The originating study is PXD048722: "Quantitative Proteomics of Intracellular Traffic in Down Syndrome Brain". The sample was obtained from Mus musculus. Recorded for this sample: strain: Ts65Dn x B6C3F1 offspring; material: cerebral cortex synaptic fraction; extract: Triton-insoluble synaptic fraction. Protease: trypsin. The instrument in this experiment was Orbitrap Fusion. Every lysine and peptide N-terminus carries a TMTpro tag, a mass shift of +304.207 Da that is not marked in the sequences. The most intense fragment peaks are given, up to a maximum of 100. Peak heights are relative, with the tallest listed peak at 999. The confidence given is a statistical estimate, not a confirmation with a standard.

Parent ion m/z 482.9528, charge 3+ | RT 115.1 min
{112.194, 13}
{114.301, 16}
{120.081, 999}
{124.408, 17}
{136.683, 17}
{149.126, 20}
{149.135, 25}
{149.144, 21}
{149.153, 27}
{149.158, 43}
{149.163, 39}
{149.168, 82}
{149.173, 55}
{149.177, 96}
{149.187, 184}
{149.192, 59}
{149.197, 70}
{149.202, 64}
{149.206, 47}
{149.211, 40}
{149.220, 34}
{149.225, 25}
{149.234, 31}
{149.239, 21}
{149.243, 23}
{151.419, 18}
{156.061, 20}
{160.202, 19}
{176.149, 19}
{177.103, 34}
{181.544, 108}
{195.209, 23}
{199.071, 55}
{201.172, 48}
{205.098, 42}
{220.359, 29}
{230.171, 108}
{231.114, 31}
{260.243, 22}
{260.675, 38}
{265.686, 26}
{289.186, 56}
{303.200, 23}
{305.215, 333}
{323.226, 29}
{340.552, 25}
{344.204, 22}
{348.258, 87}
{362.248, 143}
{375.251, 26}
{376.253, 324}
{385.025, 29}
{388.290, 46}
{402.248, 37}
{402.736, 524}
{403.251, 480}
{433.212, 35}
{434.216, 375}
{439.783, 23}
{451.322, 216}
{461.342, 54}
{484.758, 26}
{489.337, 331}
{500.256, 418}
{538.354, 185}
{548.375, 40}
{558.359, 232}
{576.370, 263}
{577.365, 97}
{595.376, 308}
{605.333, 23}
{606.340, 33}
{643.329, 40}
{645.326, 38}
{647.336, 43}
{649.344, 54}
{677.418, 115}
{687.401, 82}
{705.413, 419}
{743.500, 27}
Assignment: ALSEFGSK
Estimated confidence: confident, 99%
Molecular formula: C53[13C]14H109N11[15N]4O19
Precursor error: -0.7 ppm
Matched intensity: 51%
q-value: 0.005
Species: Mus musculus
Precursor neutral mass: 1445.837 Da
Identified fragments: {"451.322": "y1", "538.354": "y2", "595.376": "y3", "376.253": "b1", "489.337": "b2", "576.370": "b3", "705.413": "b4", "260.675": "y2-H2O^2+", "577.365": "y3-H2O", "289.186": "y3-H2O^2+", "558.359": "b3-H2O", "687.401": "b4-H2O", "348.258": "a1", "461.342": "a2", "548.375": "a3", "677.418": "a4", "177.103": "internal-FG-CO", "205.098": "internal-FG", "120.081": "imm(F)", "305.215": "tag ion"}